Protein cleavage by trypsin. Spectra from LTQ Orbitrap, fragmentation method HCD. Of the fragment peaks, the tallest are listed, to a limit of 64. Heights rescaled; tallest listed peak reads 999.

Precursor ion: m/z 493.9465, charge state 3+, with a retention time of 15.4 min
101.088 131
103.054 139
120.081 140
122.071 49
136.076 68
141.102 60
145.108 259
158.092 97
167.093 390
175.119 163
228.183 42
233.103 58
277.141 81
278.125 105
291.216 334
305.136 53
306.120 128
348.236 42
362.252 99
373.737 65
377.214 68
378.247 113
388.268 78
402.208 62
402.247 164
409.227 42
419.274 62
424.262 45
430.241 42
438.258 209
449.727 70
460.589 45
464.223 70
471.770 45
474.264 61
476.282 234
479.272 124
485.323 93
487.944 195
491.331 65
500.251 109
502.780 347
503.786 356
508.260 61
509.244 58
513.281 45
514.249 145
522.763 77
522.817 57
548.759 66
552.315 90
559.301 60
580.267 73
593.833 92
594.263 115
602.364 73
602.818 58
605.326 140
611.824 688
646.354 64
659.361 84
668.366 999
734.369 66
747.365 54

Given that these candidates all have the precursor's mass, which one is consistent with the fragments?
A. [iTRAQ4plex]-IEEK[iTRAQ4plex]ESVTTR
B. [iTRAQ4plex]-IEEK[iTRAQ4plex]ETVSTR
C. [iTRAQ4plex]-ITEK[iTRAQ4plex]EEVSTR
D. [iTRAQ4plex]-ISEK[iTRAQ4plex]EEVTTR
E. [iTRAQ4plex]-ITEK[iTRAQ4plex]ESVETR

Final answer: D, [iTRAQ4plex]-ISEK[iTRAQ4plex]EEVTTR. Matching b and y ions: 6 for A, 2 for B, 2 for C, 12 for D and 2 for E.

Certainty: 0.99
Ions assigned:
145.108	whole tag
158.092	y1-NH3
175.119	y1
373.737	b4++
377.214	y3
438.258	b5++
474.264	b3
476.282	y4
487.944	precursor-H2O+++
502.780	b6++
503.786	y7++
552.315	b7++
559.301	y8-H2O++
593.833	b8-H2O++
602.818	y9-H2O++
605.326	y5
611.824	y9++
734.369	y6